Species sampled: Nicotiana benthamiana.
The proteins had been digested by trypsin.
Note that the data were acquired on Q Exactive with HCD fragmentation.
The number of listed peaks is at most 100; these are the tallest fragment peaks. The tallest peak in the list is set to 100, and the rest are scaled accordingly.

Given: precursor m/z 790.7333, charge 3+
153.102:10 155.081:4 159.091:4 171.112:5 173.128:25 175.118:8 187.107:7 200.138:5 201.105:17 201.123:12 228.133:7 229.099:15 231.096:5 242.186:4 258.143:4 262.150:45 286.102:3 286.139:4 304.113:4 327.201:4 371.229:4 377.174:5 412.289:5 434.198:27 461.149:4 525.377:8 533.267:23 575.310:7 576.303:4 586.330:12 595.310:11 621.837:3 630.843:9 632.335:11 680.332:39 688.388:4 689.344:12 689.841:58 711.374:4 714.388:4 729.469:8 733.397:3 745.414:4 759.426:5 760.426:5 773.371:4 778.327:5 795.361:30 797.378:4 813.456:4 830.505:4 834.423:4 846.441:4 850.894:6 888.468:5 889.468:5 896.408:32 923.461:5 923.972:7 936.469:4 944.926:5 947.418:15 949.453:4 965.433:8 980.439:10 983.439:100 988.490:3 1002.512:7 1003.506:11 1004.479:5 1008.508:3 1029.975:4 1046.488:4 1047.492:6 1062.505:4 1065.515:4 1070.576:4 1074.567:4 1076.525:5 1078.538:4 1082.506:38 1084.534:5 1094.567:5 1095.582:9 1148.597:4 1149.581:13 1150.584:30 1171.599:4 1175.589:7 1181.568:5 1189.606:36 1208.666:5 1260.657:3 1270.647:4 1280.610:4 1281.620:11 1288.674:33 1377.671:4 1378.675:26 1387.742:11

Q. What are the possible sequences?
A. {"LKGILGFTEDDVVSTDFVGDSR": 0.99}

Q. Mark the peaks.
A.
y1	175.118
y2	262.150
y3	377.174
y4	434.198
y5	533.267
y6	680.332
y7	795.361
y8	896.408
y9	983.439
y10	1082.506
y11	1181.568
b2	242.186
b4	412.289
b5	525.377
b7	729.469
b8	830.505
b11	1189.606
b11^2+	595.310
b12	1288.674
b13	1387.742
y7-17	778.327
y9-18	965.433
b11-18	1171.599
int GI	171.112
int VS	187.107
int TE	231.096
int STD-18	286.102
int STD	304.113
int TEDD	461.149

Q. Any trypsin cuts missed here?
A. 1, on the C-terminal side of K2.

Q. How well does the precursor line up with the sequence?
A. Error in ppm: +1.3 (calculated m/z 790.7323).

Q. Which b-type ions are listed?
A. b2, b4, b5, b7, b8, b11, b12 and b13.

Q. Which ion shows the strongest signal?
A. Ion y9 is the peak at m/z 983.439: the last 9 residues (STDFVGDSR), charge 1+.